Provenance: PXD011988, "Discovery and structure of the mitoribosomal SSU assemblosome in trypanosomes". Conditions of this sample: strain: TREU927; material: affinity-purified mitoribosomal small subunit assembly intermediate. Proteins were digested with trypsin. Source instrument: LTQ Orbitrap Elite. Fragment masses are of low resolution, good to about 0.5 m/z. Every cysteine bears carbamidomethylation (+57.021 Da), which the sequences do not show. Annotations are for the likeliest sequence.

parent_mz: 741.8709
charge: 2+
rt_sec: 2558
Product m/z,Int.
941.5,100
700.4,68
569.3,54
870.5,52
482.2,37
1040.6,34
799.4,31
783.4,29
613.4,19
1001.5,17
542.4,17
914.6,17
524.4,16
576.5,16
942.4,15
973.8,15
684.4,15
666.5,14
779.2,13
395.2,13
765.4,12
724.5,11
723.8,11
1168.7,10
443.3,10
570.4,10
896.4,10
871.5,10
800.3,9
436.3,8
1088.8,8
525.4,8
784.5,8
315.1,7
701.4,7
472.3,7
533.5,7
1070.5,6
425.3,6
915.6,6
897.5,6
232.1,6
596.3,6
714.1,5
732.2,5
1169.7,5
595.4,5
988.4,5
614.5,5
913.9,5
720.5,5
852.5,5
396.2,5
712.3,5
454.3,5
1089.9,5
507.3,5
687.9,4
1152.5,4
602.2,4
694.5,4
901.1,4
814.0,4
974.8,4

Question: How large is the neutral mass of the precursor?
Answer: Using (m/z − 1.00728) × 2, the mass is 1481.727 Da.

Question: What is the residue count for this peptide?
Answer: Its length is 15 residues.

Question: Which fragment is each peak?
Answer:
232.1 → y2
395.2 → y3
482.2 → y4
569.3 → y5
700.4 → y6
799.4 → y7
870.5 → y8
941.5 → y9
1040.6 → y10
1168.7 → y11
315.1 → b4
443.3 → b5
542.4 → b6
613.4 → b7
684.4 → b8
783.4 → b9
914.6 → b10
1001.5 → b11
852.5 → y8-H2O
425.3 → b5-H2O
524.4 → b6-H2O
595.4 → b7-H2O
596.3 → b7-NH3
666.5 → b8-H2O
896.4 → b10-H2O
1070.5 → b12-H2O
396.2 → y3 iso1
570.4 → y5 iso1
614.5 → b7 iso1
701.4 → y6 iso1
784.5 → b9 iso1
800.3 → y7 iso1
871.5 → y8 iso1
915.6 → b10 iso1
942.4 → y9 iso1
1169.7 → y11 iso1

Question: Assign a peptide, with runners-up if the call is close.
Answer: ATAAQVAAVMSSYGR, very strong

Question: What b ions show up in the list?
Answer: b4, b5, b6, b7, b8, b9, b10 and b11.

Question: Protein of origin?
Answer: RNA-editing substrate-binding complex 6 protein domain-containing protein (Tb10.6k15.0310, Q389X9), residues 532 to 546.

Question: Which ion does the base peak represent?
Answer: Ion y9 is the peak at m/z 941.5: the last 9 residues (AAVMSSYGR), charge 1+.

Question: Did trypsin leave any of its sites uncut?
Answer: None were missed.